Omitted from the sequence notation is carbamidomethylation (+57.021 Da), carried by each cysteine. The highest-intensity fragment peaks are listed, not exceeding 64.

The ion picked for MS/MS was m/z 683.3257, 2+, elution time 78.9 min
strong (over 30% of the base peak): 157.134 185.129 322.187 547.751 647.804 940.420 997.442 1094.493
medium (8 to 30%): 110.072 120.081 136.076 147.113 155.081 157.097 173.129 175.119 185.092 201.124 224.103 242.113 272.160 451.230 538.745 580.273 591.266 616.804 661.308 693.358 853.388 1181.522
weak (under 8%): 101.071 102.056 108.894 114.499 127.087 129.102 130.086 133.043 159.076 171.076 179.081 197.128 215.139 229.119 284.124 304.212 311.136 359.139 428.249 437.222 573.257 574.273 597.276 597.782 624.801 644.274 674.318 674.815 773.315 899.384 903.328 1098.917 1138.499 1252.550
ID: LASPGSCLEEFR (0.99)
Theoretical neutral mass: 1364.6395 Da | Error: -1.9 ppm | Explained intensity: 69% | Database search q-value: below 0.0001 | Cleavage: one end was not made by the enzyme | Stretches of unproven order: L1-A2
Marked peaks: immonium E = 102.056 | immonium F = 120.081 | internal PG-28 = 127.087 | immonium C(cam) = 133.043 | internal PG = 155.081 | internal SP-28 = 157.097 | a2 = 157.134 | internal AS = 159.076 | y1 = 175.119 | internal SP = 185.092 | b2 = 185.129 | internal SPG-18 = 224.103 | internal SPG = 242.113 | b3 = 272.160 | y2 = 322.187 | y3 = 451.230 | y9-18^2 = 538.745 | y9^2 = 547.751 | y4 = 580.273 | y10^2 = 591.266 | internal PGSCLE = 644.274 | prec-18^2 = 674.318 | prec-17^2 = 674.815 | y5 = 693.358 | y6 = 853.388 | y7 = 940.420 | y8 = 997.442 | y9 = 1094.493 | y10 = 1181.522

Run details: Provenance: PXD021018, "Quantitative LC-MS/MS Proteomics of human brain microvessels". The biological material was derived from Homo sapiens. The proteins had been digested by trypsin. Spectra were acquired by HCD fragmentation; the instrument was Q Exactive HF.